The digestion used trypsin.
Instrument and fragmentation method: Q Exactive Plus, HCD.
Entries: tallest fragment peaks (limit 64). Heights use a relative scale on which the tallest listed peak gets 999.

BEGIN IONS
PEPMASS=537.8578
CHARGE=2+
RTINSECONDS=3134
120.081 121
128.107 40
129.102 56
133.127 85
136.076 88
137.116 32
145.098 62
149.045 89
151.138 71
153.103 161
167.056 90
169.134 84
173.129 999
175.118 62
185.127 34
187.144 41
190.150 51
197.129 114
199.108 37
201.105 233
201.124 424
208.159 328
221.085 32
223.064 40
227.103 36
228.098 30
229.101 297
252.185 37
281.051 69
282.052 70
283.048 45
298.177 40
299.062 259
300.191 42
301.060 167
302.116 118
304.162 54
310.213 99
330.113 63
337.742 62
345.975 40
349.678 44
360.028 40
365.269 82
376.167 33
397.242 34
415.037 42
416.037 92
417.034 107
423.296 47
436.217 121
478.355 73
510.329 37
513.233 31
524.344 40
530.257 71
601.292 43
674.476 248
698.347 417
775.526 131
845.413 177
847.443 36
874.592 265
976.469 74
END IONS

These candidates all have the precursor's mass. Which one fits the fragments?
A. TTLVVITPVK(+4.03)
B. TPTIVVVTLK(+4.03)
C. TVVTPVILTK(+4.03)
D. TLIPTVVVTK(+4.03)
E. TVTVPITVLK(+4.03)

It is C, TVVTPVILTK(+4.03).

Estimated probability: 99%
What each peak is: 151.138 -> y1 | 252.185 -> y2 | 365.269 -> y3 | 478.355 -> y4 | 674.476 -> y6 | 337.742 -> y6^2+ | 775.526 -> y7 | 874.592 -> y8 | 201.124 -> b2 | 300.191 -> b3 | 133.127 -> y1-18 | 173.129 -> a2 | 298.177 -> internal-VTP | 310.213 -> internal-PVI | 397.242 -> internal-VVTP | 423.296 -> internal-PVIL | 524.344 -> internal-PVILT